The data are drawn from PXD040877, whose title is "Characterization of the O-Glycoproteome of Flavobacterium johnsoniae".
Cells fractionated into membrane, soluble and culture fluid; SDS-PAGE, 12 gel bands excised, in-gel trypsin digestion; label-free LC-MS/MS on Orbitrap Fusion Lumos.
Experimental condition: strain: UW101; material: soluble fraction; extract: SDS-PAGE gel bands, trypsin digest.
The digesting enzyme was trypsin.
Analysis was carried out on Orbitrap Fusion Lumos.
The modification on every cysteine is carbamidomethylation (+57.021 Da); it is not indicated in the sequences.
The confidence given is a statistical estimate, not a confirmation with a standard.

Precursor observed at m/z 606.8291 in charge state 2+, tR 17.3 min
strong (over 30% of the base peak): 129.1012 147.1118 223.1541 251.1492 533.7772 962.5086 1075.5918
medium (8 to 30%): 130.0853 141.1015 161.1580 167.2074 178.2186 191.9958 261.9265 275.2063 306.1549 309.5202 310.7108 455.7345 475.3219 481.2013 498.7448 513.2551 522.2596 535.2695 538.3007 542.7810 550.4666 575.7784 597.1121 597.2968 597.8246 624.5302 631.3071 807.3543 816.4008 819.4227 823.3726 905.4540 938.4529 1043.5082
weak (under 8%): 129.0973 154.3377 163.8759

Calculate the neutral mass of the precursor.
Computed: 1211.644 Da. Method: (m/z − 1.00728) × 2.

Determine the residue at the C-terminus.
K (lysine).

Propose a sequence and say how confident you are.
HIDDKESLKK
How sure: near certain, 99%

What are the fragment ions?
147.1118 y1
275.2063 y2
475.3219 y4
962.5086 y8
1075.5918 y9
538.3007 y9^2
251.1492 b2
481.2013 b4
938.4529 b8
533.7772 b9^2
129.1012 y1-H2O
130.0853 y1-NH3
807.3543 b7-H2O
223.1541 a2
597.8246 prec-H2O^2

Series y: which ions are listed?
y1, y2, y4, y8 and y9.

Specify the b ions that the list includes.
b2, b4, b8 and b9.

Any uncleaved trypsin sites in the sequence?
The enzyme failed to cut after K5 and K9, giving a count of 2.

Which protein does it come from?
Thioredoxin-related protein-like protein (Fjoh_2780, A5FG66), residues 317 to 326.